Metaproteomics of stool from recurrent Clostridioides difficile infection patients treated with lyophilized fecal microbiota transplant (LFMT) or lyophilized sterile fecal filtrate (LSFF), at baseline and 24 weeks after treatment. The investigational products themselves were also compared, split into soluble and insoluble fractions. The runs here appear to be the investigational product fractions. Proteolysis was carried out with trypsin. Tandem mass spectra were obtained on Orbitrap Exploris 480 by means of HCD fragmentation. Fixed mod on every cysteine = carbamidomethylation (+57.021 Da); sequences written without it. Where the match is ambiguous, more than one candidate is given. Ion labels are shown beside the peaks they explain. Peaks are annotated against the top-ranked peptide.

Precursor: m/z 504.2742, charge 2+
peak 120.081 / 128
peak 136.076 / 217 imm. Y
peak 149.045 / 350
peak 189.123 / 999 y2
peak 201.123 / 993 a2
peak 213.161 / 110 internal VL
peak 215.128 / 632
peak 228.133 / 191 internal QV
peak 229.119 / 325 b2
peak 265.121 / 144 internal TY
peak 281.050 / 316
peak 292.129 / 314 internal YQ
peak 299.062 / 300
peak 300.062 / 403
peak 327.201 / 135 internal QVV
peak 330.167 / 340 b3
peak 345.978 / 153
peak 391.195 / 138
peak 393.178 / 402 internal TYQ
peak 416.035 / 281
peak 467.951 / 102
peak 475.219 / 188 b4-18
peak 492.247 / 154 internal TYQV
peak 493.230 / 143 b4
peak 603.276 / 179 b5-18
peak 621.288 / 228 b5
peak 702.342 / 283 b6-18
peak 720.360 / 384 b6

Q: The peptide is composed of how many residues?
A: A total of 9 residues.

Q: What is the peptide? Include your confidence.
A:
1) DLTYQVVLG - very strong

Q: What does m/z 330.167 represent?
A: The ion b3 gives the peak at m/z 330.167; it corresponds to the first 3 residues (DLT), charge 1+.